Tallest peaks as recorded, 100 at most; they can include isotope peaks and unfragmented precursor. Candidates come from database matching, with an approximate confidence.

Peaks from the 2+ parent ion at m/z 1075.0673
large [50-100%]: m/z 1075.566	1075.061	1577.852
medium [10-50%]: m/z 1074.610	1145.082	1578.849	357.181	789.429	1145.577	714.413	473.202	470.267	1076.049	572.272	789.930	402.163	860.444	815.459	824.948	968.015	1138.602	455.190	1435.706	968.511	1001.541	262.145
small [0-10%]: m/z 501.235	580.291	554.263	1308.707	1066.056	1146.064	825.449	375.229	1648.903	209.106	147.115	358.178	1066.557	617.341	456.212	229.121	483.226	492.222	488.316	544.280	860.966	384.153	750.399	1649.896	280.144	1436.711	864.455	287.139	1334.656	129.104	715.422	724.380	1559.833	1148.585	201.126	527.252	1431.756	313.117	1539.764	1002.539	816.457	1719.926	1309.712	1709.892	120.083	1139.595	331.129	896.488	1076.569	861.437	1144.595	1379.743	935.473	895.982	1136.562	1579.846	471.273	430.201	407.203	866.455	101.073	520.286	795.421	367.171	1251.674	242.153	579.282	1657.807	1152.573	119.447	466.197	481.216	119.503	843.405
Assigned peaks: {"129.104": "y1-H2O+", "147.115": "y1+", "201.126": "internal LD-CO", "229.121": "internal LD", "242.153": "internal AGL", "262.145": "y2+", "287.139": "internal GSAA", "331.129": "internal DGSA", "375.229": "y3+", "430.201": "b5+", "483.226": "b6-H2O+", "488.316": "y4+", "501.235": "b6+", "544.280": "a7+", "554.263": "b7-H2O+", "572.272": "b7+", "617.341": "y10-H2O++", "714.413": "y6+", "715.422": "y6+ iso1", "789.429": "y14++", "789.930": "y14++ iso1", "815.459": "y7+", "816.457": "y7+ iso1", "824.948": "y15++", "825.449": "y15++ iso1", "895.982": "y17++", "896.488": "y17++ iso1", "935.473": "b19-H2O++", "968.015": "y19++", "968.511": "y19++ iso1", "1001.541": "y8+", "1002.539": "y8+ iso1", "1066.056": "precursor-H2O++", "1066.557": "precursor-H2O++ iso1", "1075.061": "precursor++", "1075.566": "precursor++ iso1", "1138.602": "y9+", "1148.585": "b13+", "1251.674": "y10+", "1308.707": "y11+", "1309.712": "y11+ iso1", "1334.656": "b14+", "1379.743": "y12+", "1435.706": "b15+", "1436.711": "b15+ iso1", "1559.833": "y14-H2O+", "1577.852": "y14+", "1578.849": "y14+ iso1", "1579.846": "y14+ iso2", "1648.903": "y15+", "1649.896": "y15+ iso1", "1719.926": "y16+"}
Ranking: {"VDGSAAAPTAGLHWTPELLDK": 0.99}
Chemical formula: C96H149N25O31
Error: +16.2 ppm
Residues whose order the peaks leave open: V1-D2, G3-S4, P8-T9, P16-E17

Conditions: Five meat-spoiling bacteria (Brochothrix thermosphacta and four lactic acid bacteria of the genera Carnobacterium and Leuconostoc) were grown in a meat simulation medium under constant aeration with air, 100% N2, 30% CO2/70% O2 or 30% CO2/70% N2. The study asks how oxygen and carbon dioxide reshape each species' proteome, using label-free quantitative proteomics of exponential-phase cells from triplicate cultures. Conditions of this sample: material: bacterial cells; medium: meat simulation medium; time: exponential growth phase. The protease here was trypsin. Acquired on Q Exactive HF-X with HCD.